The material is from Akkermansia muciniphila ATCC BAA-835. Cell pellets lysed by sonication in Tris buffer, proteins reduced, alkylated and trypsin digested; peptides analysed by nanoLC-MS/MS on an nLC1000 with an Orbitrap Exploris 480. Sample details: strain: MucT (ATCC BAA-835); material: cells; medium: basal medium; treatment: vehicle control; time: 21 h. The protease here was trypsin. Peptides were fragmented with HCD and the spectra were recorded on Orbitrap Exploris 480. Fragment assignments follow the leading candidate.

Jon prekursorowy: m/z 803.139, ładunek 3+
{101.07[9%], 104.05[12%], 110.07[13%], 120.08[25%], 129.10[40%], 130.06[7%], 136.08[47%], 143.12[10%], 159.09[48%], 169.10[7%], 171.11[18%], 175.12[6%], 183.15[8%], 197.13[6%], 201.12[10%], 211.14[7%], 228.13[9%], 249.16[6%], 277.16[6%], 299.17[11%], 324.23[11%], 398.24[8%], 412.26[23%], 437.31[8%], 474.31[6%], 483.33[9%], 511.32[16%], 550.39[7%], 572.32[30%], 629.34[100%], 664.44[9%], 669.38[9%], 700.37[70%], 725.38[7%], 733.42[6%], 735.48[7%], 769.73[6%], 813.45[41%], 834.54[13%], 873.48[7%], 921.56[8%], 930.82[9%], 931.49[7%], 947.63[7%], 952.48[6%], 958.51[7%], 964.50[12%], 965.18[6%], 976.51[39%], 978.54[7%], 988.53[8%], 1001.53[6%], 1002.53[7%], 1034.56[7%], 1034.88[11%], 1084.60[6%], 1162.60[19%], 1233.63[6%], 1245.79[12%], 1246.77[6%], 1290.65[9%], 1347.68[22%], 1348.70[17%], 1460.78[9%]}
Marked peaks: 175.12 -> y1 | 572.32 -> y5 | 629.34 -> y6 | 700.37 -> y7 | 813.45 -> y8 | 976.51 -> y9 | 1162.60 -> y10 | 1233.63 -> y11 | 1290.65 -> y12 | 1347.68 -> y13 | 1460.78 -> y14 | 171.11 -> b2 | 398.24 -> b5 | 511.32 -> b6 | 834.54 -> b9 | 947.63 -> b10 | 1245.79 -> b14 | 958.51 -> y9-H2O | 143.12 -> a2 | 483.33 -> a6 | 183.15 -> internal LP-CO | 211.14 -> internal LP | 228.13 -> internal AVG | 249.16 -> internal YL-CO | 277.16 -> internal YL | 299.17 -> internal AVGA | 324.23 -> internal LPL | 437.31 -> internal LPLI | 550.39 -> internal PLILL | 101.07 -> Imm-Q | 136.08 -> Imm-Y | 159.09 -> Imm-W
Top candidate: VAVGALPLILLGGAWYLAGPQTAR, probability 0.90
PTMs: none
Theoretical neutral mass: 2406.3787 Da
Intensity explained: 66%
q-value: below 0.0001
Observed mass: 2406.395 Da